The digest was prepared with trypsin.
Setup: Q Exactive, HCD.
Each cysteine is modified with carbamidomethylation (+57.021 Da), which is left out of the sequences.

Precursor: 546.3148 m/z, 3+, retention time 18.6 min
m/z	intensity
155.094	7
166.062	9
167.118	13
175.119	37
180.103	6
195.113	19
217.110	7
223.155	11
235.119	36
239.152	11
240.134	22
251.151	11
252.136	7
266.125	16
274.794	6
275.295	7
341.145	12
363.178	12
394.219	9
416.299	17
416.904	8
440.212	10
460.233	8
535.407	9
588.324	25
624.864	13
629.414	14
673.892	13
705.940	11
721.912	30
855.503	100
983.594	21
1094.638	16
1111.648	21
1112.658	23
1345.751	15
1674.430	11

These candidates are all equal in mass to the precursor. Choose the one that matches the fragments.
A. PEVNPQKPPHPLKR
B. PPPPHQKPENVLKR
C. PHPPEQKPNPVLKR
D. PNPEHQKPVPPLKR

B, which is PPPPHQKPENVLKR. Matched b and y ions by option: 3 for A, 10 for B, 3 for C and 2 for D.

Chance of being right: 0.99
Ion assignments: 167.118 -> a2 | 175.119 -> y1 | 195.113 -> b2 | 235.119 -> internal PH | 266.125 -> internal HQ | 341.145 -> internal PEN | 363.178 -> internal PHQ | 394.219 -> internal HQK | 416.299 -> y3 | 440.212 -> internal PENV | 460.233 -> internal PPHQ | 588.324 -> internal PPHQK | 624.864 -> y10^2+ | 629.414 -> y5 | 721.912 -> y12^2+ | 855.503 -> y7 | 983.594 -> y8 | 1094.638 -> y9-NH3 | 1111.648 -> y9 | 1112.658 -> y9 isotope | 1345.751 -> y11